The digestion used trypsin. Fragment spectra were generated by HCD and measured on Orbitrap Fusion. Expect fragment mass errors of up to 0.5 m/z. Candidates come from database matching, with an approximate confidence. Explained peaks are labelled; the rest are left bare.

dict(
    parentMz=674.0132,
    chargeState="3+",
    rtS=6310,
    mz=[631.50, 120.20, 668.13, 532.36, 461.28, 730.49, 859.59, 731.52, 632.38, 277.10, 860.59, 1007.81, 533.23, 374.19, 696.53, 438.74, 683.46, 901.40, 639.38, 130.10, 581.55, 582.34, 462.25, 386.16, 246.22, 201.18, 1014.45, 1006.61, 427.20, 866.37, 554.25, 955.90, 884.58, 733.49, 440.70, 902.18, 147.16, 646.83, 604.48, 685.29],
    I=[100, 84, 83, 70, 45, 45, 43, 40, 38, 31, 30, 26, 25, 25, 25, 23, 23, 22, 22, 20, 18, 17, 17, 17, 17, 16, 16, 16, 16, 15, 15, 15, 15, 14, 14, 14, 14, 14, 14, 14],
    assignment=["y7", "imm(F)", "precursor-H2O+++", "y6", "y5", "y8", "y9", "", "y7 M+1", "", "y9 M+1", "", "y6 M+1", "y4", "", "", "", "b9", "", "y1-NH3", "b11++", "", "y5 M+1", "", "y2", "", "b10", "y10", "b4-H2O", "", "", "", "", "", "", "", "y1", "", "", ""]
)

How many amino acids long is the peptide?
It has 20 residues.

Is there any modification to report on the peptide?
Negative.

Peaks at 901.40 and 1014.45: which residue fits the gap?
The residue matching the gap of 113.05 is leucine or isoleucine (L/I), residue mass 113.08.

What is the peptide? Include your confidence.
ESLDANAAELFEVVASGAVK
Chance of being right: 0.99
Runners-up: none

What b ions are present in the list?
b9, b10 and b11.

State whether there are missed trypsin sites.
The peptide contains none.